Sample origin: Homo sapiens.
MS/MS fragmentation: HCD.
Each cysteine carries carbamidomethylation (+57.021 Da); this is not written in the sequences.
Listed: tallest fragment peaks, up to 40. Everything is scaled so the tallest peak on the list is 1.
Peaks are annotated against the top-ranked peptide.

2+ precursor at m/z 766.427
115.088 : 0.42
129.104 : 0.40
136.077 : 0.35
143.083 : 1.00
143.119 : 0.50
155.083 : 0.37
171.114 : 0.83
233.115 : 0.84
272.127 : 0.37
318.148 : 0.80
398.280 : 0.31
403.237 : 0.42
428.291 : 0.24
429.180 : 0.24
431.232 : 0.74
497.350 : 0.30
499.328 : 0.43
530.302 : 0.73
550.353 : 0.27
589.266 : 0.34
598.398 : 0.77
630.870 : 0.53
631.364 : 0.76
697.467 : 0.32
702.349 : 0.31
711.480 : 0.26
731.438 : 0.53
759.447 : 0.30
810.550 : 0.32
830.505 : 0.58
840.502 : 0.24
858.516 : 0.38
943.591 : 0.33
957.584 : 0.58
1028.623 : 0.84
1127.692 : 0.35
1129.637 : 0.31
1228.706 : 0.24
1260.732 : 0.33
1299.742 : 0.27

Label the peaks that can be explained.
115.088 a2, 136.077 imm Y, 143.083 b2, 233.115 y2, 272.127 b3, 318.148 int. PGY, 398.280 int. KVVA, 428.291 int. VTKV, 431.232 int. PGYL, 530.302 int. PGYLV, 589.266 b6, 630.870 y12 2+, 702.349 b7, 731.438 y7, 830.505 y8, 943.591 y9, 1129.637 b11, 1228.706 b12, 1260.732 y12, 1299.742 b13

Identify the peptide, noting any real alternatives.
AAEPGYLVTKVVAVD
Match confidence: 0.99

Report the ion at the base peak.
m/z 143.083 is labelled b2, which refers to the first 2 residues (AA), charge 1+.

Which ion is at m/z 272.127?
The peak at m/z 272.127 comes from b3, that is, the first 3 residues (AAE), charge 1+.